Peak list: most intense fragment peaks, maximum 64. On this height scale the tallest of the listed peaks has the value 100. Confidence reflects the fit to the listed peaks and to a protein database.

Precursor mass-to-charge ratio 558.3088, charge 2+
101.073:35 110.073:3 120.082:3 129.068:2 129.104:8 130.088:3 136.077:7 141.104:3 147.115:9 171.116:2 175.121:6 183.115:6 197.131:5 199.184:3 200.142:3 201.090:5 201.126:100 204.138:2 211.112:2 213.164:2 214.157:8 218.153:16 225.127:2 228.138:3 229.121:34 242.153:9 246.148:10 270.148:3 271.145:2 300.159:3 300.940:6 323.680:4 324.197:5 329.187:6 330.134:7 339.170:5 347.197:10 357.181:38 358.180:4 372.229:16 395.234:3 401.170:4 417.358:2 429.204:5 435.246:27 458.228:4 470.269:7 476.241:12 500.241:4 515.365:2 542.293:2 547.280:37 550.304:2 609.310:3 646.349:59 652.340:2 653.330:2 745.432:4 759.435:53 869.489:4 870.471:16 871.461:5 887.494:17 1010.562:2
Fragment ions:
147.115: y1 +K
218.153: y2 +A
347.197: y3 +E
476.241: y4 +E
547.280: y5 +A
646.349: y6 +V
323.680: y6++
759.435: y7 +I
887.494: y8 +Q
229.121: b2 +DL
357.181: b3 +Q
470.269: b4 +I
129.104: y1-H2O
130.088: y1-NH3
200.142: y2-H2O
458.228: y4-H2O
869.489: y8-H2O
870.471: y8-NH3
435.246: y8-H2O++
211.112: b2-H2O
339.170: b3-H2O
201.126: a2
329.187: a3
171.116: int. VA
201.090: int. AE
213.164: int. IV
214.157: int. LQ-CO
242.153: int. LQ
300.159: int. VAE
330.134: int. AEE
401.170: int. AEEA
429.204: int. VAEE
101.073: imm(Q)
Sequence: DLQIVAEEAK
Assignment confidence: 0.99
Also possible: none
PTMs: none; Formula: C48H82N12O18; Explained intensity: 82%

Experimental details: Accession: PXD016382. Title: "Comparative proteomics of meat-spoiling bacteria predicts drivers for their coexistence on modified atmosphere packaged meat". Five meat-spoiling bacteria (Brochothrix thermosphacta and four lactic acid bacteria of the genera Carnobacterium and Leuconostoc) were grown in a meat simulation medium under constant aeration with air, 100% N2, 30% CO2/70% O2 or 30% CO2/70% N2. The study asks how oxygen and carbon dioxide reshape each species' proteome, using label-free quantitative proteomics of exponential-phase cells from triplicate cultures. Experimental condition: material: bacterial cells; medium: meat simulation medium; time: exponential growth phase. The peptides result from digestion with trypsin. The fragmentation method was HCD, and the measurements were made on Q Exactive HF-X.